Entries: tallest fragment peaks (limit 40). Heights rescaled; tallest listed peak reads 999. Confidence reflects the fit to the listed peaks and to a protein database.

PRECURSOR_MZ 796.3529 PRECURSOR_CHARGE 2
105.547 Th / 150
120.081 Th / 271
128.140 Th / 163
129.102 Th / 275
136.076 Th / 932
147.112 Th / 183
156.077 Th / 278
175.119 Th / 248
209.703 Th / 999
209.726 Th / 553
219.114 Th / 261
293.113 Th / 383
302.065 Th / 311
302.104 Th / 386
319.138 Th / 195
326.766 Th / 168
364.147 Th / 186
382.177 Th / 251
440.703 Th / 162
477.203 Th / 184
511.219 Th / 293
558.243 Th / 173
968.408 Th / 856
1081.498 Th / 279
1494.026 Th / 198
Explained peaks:
120.08  immonium F
136.08  immonium Y
156.08  y1
219.11  b2
293.11  internal YE
319.14  y2
382.18  b3
477.20  y4
511.22  b4
968.41  y9
1081.50  y10
Shortlist:
- FAYEIGGFTEGTYH [almost certain]
Mass error: -4.9 ppm; Backbone bonds with an ion: 7 of 13; Source protein: Small ribosomal subunit protein bS6 (rpsF, A0A3Q8C882); Protein positions: 47-60; Taxon: Liquorilactobacillus hordei; Neutral mass: 1590.691 Da; Peptide ends: one end was not made by the enzyme

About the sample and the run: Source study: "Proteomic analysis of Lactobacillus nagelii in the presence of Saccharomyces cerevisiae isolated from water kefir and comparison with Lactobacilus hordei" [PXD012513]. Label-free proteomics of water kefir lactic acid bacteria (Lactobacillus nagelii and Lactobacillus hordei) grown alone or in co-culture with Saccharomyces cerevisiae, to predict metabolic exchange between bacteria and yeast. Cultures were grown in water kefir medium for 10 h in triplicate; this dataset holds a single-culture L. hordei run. Conditions of this sample: organism: Liquorilactobacillus hordei; strain: TMW 1.1822; material: whole culture cells; treatment: none (single culture); time: 10 hour; medium: water kefir medium. The protein sample was treated with trypsin for digestion. These are HCD spectra acquired on Q Exactive HF.